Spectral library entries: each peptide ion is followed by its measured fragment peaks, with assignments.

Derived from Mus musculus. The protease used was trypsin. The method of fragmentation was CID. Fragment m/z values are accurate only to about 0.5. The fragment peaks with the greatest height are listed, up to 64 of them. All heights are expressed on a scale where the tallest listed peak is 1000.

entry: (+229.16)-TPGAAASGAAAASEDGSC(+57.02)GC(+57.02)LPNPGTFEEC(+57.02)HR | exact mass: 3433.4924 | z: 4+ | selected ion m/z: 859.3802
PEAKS
ion 1325.93: 47
ion 1262.28: 82
ion 1261.49: 104 = y23^2
ion 1252.96: 48
ion 1226.45: 386 = y22^2
ion 1217.34: 138
ion 1191.10: 432
ion 1190.21: 115
ion 1182.28: 114
ion 1181.32: 56
ion 1155.64: 551
ion 1154.78: 224 = y20^2
ion 1152.90: 42
ion 1152.00: 80 = b23^2
ion 1146.11: 100 = y20-H2O^2
ion 1127.51: 67 = b12 isotope
ion 1126.55: 145 = b12
ion 1111.82: 456 = y19^2
ion 1102.96: 49
ion 1056.38: 37 = b11 isotope
ion 1055.44: 102 = b11
ion 1047.29: 747 = y18^2
ion 1046.24: 53
ion 1038.48: 64
ion 1037.62: 89 = b11-H2O or b21-H2O^2
ion 1001.05: 90
ion 989.84: 484 = b20^2 or y17^2
ion 984.37: 104 = b10 or y29^3
ion 961.18: 148 = y16^2
ion 917.82: 224
ion 913.34: 128 = b9 or y26^3
ion 850.69: 238
ion 842.09: 87
ion 841.20: 51
ion 837.61: 347 = y14^2
ion 835.43: 38
ion 824.53: 51 = b8-H2O
ion 808.87: 56 = y13^2
ion 801.40: 69 = b17^2
ion 785.33: 54 = b7
ion 757.96: 59 = b16^2
ion 730.33: 54
ion 729.43: 206
ion 728.74: 218 = y12^2
ion 698.41: 145 = b6
ion 672.53: 1000 = y11^2
ion 663.18: 136
ion 627.34: 176 = b5
ion 623.95: 38 = y10^2
ion 607.50: 168 = b13^2
ion 601.16: 39 = y4
ion 566.94: 699 = y9^2
ion 563.89: 493 = b12^2
ion 558.46: 39
ion 557.48: 66
ion 556.27: 116 = b4
ion 528.49: 495
ion 492.88: 417 = b10^2
ion 457.33: 350 = a3
ion 421.84: 75
ion 412.83: 236
ion 384.21: 42
ion 349.80: 84 = b6^2
ion 331.22: 134 = b1
Reliability: 99%

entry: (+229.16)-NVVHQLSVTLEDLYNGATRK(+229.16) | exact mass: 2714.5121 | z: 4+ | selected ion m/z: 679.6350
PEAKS
ion 1019.29: 86 = y16^2
ion 955.53: 263 = y15^2
ion 954.75: 194
ion 945.96: 40
ion 898.64: 874 = y14^2
ion 890.01: 48
ion 889.26: 25
ion 855.17: 416 = y13^2
ion 839.39: 31
ion 807.30: 22
ion 805.56: 1000 = y12^2
ion 796.57: 20
ion 783.01: 146 = b12^2
ion 780.86: 28
ion 774.41: 26
ion 755.01: 407 = y11^2
ion 726.43: 28
ion 725.40: 181 = b11^2
ion 719.70: 19
ion 698.49: 519 = y10^2
ion 689.49: 40
ion 675.41: 121 = prec-H2O^4
ion 673.86: 96
ion 671.78: 29
ion 670.81: 128
ion 668.43: 27
ion 667.75: 46
ion 665.90: 67
ion 664.37: 19
ion 662.21: 18
ion 661.59: 22
ion 660.83: 48
ion 658.99: 54
ion 658.09: 25
ion 653.21: 54
ion 651.79: 227
ion 644.78: 18
ion 634.94: 51
ion 633.82: 217 = y9^2
ion 604.73: 77
ion 604.02: 60
ion 595.48: 313
ion 576.47: 210 = y8^2
ion 553.97: 74
ion 544.85: 425
ion 543.21: 38 = b3 isotope
ion 542.27: 224 = b3
ion 539.95: 58
ion 519.91: 112 = y7^2
ion 504.40: 251 = b7^2
ion 495.88: 104
ion 495.15: 226
ion 490.16: 23
ion 460.84: 500 = b6^2
ion 451.90: 21
ion 446.84: 72
ion 443.94: 18
ion 443.15: 55 = b2
ion 438.38: 48
ion 404.29: 493 = b5^2
ion 376.03: 18
ion 348.77: 86
ion 344.23: 24 = b1
ion 340.19: 74
Reliability: 99%

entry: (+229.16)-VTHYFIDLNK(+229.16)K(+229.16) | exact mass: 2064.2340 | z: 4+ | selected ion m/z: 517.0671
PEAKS
ion 773.31: 30
ion 750.58: 184
ion 749.84: 133 = y8^2
ion 731.46: 21 = b4 isotope
ion 730.39: 79 = b4
ion 725.82: 29
ion 713.26: 20
ion 668.96: 722
ion 668.28: 667 = y7^2
ion 667.62: 23
ion 659.78: 45
ion 637.38: 144
ion 631.80: 21
ion 610.26: 72
ion 600.16: 38
ion 595.54: 678
ion 594.85: 804 = y6^2
ion 586.32: 39
ion 569.50: 20
ion 568.40: 123 = b3 isotope
ion 567.34: 512 = b3
ion 566.51: 24
ion 564.92: 19
ion 564.20: 90 = b10^3
ion 562.10: 22
ion 554.34: 80
ion 553.43: 323 = b7^2
ion 549.25: 34
ion 546.15: 19
ion 538.69: 1000 = y5^2
ion 537.87: 73
ion 529.79: 25
ion 512.87: 137 = prec-H2O^4
ion 508.52: 48
ion 506.49: 24
ion 505.49: 38
ion 500.45: 179 = y8^3
ion 496.17: 350 = b6^2
ion 494.75: 31
ion 491.99: 21
ion 490.97: 26
ion 481.19: 534
ion 439.53: 705 = b5^2
ion 431.50: 27
ion 430.43: 57
ion 426.33: 19
ion 425.42: 211
ion 424.41: 237 = y3^2
ion 397.24: 28
ion 377.39: 26 = y1 isotope
ion 376.36: 106 = y1
ion 367.41: 49
ion 365.93: 651 = b4^2
ion 354.04: 20
ion 352.43: 24
ion 351.80: 45
ion 329.30: 24 = b1
ion 322.17: 48
ion 311.28: 43
ion 284.34: 275 = b3^2
ion 283.28: 64
ion 270.34: 126
ion 262.44: 23
ion 230.23: 33
Reliability: 99%

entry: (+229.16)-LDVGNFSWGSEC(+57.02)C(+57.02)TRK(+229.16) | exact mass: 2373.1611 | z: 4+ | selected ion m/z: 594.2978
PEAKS
ion 963.17: 41
ion 962.05: 47
ion 875.29: 46
ion 805.27: 41
ion 804.19: 38
ion 774.53: 39
ion 773.85: 41
ion 768.32: 47
ion 767.57: 54
ion 751.53: 42
ion 750.58: 248 = y10^2
ion 745.86: 43
ion 741.36: 39
ion 729.24: 77
ion 728.19: 108
ion 707.12: 418 = y9^2
ion 699.77: 120
ion 699.13: 78
ion 698.48: 49
ion 695.56: 59
ion 663.53: 121
ion 660.92: 69
ion 647.19: 53
ion 631.56: 46
ion 615.67: 44
ion 614.00: 1000 = y8^2
ion 603.74: 46
ion 589.88: 117 = prec-H2O^4
ion 588.57: 158
ion 585.78: 687 = y7^2
ion 583.40: 68
ion 581.33: 103
ion 579.68: 241
ion 578.91: 53
ion 577.43: 129
ion 576.73: 246
ion 575.16: 104 = b8^2
ion 573.84: 117
ion 572.95: 98
ion 569.85: 225
ion 568.78: 40
ion 567.88: 154
ion 565.96: 581 = b8-H2O^2
ion 563.24: 41
ion 562.05: 85
ion 560.31: 70
ion 559.47: 196
ion 558.01: 58
ion 552.52: 41
ion 550.08: 57
ion 545.55: 48
ion 544.52: 92
ion 543.56: 40
ion 541.84: 52
ion 501.44: 59
ion 500.66: 100 = y10^3
ion 481.87: 302 = b7^2
ion 477.09: 46
ion 472.15: 166
ion 471.40: 79
ion 442.68: 63
ion 438.94: 52
ion 438.16: 112
ion 376.13: 57 = y1
Reliability: 95%

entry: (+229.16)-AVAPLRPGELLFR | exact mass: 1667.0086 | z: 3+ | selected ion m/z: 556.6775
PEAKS
ion 832.35: 111 = y7 isotope
ion 831.31: 732 = y7
ion 820.46: 150
ion 769.17: 100
ion 768.51: 67
ion 762.99: 103
ion 757.05: 1000
ion 755.66: 727
ion 747.42: 838 = b12^2
ion 737.06: 176
ion 735.87: 54
ion 734.09: 98
ion 733.29: 209
ion 719.76: 149
ion 719.04: 59
ion 684.39: 144 = y12^2
ion 682.49: 81
ion 681.34: 134 = b5
ion 673.84: 825 = b11^2
ion 659.68: 106
ion 657.32: 333
ion 634.85: 69 = y11^2
ion 632.66: 55
ion 624.08: 104
ion 617.17: 210 = b10^2
ion 606.24: 92
ion 590.88: 69
ion 571.98: 51
ion 560.61: 237 = b9^2
ion 550.66: 278
ion 549.49: 55
ion 547.87: 655
ion 546.92: 189
ion 543.34: 81
ion 542.66: 86
ion 541.88: 100
ion 539.25: 68
ion 538.61: 51
ion 536.97: 80
ion 536.15: 59
ion 535.23: 82
ion 507.10: 99
ion 490.30: 100
ion 489.25: 222
ion 485.71: 94
ion 478.39: 173
ion 471.25: 396 = b3
ion 469.31: 70
ion 456.04: 140
ion 443.19: 67 = a3
ion 421.10: 72
ion 419.31: 741 = b6^2
ion 416.30: 271 = y7^2
ion 405.30: 96
ion 400.38: 84
ion 377.06: 85
ion 376.22: 503
ion 350.11: 124
ion 329.39: 58
ion 305.10: 53 = y2-NH3
ion 301.20: 81 = b1
ion 284.24: 57
ion 230.19: 61
ion 175.11: 97 = y1
Reliability: 99%